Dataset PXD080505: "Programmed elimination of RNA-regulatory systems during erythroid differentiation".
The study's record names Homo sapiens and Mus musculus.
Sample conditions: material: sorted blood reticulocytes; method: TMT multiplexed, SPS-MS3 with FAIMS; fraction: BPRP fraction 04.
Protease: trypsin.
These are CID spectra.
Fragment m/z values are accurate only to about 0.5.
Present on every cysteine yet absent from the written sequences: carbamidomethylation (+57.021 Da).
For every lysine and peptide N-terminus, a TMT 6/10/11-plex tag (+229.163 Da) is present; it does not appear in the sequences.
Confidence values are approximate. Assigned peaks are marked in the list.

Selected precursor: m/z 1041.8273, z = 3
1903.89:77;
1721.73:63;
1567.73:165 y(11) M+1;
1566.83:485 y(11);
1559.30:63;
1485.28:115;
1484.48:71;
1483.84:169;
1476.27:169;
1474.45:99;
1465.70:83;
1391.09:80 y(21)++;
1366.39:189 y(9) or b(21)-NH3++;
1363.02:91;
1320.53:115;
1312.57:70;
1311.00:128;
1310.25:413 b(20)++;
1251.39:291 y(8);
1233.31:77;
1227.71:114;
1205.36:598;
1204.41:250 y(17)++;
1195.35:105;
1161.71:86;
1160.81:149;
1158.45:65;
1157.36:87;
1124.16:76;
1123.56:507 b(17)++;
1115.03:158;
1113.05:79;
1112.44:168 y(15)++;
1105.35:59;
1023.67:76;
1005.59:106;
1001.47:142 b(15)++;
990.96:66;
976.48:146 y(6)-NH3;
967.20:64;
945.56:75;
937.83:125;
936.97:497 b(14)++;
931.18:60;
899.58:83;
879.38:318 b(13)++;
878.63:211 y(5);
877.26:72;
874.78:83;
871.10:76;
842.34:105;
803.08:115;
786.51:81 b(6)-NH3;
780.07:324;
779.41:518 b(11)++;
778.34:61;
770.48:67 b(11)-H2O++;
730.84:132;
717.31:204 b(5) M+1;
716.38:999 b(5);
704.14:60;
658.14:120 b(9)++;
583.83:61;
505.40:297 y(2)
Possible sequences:
  NGSLDSPGKQDAEDEEDEEDEK - 99%
Modifications: only the fixed ones
Elemental formula: C119[13C]12H206N29[15N]3O55
Precursor mass error: -0.6 ppm
Bond coverage: 10 of 21
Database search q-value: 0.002
Source protein: Nuclear migration protein nudC (Nudc, O35685)
Species: Mus musculus
Neutral mass: 3122.460 Da